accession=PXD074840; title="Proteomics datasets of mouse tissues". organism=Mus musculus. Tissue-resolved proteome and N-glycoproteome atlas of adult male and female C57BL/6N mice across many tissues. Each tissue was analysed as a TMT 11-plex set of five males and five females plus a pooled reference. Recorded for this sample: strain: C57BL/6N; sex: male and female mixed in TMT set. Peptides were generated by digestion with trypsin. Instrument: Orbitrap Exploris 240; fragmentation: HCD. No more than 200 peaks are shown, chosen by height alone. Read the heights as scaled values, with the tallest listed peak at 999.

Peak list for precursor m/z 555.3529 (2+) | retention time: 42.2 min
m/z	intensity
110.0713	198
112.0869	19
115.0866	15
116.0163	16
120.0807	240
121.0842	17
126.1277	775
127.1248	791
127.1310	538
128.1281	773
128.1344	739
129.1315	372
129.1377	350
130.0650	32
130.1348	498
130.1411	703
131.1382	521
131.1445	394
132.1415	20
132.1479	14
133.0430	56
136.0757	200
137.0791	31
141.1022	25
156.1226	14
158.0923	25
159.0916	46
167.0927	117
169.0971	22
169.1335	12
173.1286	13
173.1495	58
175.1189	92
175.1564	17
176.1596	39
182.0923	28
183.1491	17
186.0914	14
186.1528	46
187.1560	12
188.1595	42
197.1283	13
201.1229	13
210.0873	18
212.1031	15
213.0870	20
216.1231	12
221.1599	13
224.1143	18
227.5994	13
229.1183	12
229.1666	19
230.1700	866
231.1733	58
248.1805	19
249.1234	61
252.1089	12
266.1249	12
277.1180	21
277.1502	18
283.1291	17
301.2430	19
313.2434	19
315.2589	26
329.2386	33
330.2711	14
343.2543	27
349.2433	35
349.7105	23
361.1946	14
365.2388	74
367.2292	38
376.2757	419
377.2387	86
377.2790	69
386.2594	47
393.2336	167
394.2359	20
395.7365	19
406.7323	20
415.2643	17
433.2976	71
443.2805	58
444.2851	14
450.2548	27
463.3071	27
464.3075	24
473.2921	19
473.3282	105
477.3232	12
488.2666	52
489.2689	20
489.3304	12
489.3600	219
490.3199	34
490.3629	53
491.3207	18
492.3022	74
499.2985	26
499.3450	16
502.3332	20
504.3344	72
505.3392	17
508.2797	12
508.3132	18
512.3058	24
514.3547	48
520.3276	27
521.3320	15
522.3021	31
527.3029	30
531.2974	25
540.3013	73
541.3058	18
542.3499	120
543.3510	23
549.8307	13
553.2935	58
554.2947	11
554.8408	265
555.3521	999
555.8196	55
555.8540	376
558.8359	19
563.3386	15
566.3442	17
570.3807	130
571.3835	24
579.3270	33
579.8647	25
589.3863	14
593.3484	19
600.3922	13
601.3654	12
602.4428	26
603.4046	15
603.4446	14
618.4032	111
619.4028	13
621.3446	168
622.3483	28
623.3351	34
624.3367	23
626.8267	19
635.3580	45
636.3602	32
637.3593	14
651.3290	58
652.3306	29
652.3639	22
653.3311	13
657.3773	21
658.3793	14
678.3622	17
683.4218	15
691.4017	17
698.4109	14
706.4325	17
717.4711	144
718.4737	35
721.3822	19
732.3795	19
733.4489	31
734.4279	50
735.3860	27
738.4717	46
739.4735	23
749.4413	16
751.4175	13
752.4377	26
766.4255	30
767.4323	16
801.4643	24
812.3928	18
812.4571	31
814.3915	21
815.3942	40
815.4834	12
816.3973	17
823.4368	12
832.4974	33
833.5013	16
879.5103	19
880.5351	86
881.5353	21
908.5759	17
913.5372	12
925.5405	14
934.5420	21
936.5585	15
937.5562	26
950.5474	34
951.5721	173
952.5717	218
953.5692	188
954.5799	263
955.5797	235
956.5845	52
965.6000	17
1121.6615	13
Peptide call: HVRDLLK(tmt) (prob. 0.90)
Formula: C47[13C]4H89N14[15N]O12 | Calculated monoisotopic mass: 1108.6920 Da | Mass error: -0.6 ppm | Backbone bonds with an ion: 4 of 6 | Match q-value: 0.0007 | Species: Mus musculus | Precursor neutral mass: 1108.691 Da | Residues whose order the peaks leave open: H1-R3
Interpreted peaks:
110.0713: H immonium
112.0869: R-NH3 immonium
126.1277: tag reporter
127.1248: tag reporter
127.1310: tag reporter
128.1281: tag reporter
128.1344: tag reporter
129.1315: tag reporter
129.1377: tag reporter
130.1348: tag reporter
130.1411: tag reporter
131.1382: tag reporter
131.1445: tag reporter
132.1415: tag reporter 13C
132.1479: tag reporter 13C
230.1700: cleaved tag
231.1733: cleaved tag 13C
365.2388: a3
376.2757: y1
377.2790: y1 13C
393.2336: b3
394.2359: b3 13C
489.3600: y2
490.3629: y2 13C
555.3521: parent(2+)
555.8540: parent(2+) 13C
593.3484: a5
602.4428: y3
603.4446: y3 13C
621.3446: b5
622.3483: b5 13C
706.4325: a6
717.4711: y4
718.4737: y4 13C
734.4279: b6